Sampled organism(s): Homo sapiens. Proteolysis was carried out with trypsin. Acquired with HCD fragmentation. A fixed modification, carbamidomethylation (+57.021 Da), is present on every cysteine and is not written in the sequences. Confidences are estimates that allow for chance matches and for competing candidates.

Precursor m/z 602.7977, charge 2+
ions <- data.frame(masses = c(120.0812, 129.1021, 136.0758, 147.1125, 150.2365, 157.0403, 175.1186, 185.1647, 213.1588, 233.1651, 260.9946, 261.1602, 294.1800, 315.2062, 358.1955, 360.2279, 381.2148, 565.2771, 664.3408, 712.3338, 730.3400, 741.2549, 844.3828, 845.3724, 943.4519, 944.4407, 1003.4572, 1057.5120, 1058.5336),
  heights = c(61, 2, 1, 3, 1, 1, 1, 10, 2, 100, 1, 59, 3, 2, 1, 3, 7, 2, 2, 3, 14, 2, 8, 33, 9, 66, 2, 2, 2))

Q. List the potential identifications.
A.
* FLVDQ(deam)GYSFK, very strong

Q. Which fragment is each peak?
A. {"y1+": 147.11, "y2+": 294.18, "y3+": 381.21, "y6+": 730.34, "y7+": 845.37, "y8+": 944.44, "y9+": 1057.51, "b2+": 261.16, "b3+": 360.23, "y1-H2O+": 129.10, "y6-H2O+": 712.33, "a2+": 233.17, "int LV-CO": 185.16, "int LV": 213.16, "imm(F)": 120.08, "imm(Y)": 136.08}

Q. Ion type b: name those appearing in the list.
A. b2 and b3.

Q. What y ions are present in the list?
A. y1, y2, y3, y6, y7, y8 and y9.